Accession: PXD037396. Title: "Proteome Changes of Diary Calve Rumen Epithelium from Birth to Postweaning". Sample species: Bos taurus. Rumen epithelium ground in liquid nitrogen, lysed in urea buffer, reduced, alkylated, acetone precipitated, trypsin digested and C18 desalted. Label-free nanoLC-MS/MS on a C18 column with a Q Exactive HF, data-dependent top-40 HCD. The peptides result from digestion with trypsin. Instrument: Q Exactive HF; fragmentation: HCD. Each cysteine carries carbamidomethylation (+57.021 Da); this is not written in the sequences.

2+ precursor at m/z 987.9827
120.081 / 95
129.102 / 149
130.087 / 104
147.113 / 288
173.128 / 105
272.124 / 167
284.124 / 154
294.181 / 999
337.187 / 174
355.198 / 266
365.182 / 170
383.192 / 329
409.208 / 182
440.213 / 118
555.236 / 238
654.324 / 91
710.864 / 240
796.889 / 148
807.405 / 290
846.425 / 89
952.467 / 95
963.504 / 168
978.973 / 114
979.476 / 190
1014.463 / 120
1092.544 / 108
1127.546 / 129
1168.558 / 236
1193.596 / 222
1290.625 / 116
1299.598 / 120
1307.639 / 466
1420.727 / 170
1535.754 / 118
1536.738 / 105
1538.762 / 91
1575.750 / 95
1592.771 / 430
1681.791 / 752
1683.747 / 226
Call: (-17.03)-QATVGDINTERPGMLDFK, 99%
Mods: cyclisation to pyroglutamate on the N-terminus | Molecular formula: C85H135N23O29S | Mass error: -0.4 ppm | Backbone bonds with an ion: 12 of 17 | Taxon: Bos taurus | Measured neutral mass: 1973.951 Da
Fragment annotation: {"294.181": "y2", "1681.791": "b16", "1307.639": "y11", "1592.771": "y14", "383.192": "b4", "807.405": "y7", "147.113": "y1", "355.198": "a4", "710.864": "y12 2+", "555.236": "b6", "1168.558": "b11", "1193.596": "y10", "979.476": "p-NH3 2+", "409.208": "y3", "365.182": "b4-H2O", "1420.727": "y12", "963.504": "y8", "272.124": "internal VGD", "284.124": "b3", "129.102": "y1-H2O", "796.889": "y14 2+", "440.213": "b5", "1535.754": "y13", "1290.625": "y11-NH3", "978.973": "p-H2O 2+", "1092.544": "y9", "130.087": "y1-NH3", "120.081": "F immonium", "1575.750": "y14-NH3", "654.324": "y11 2+", "846.425": "y15 2+"}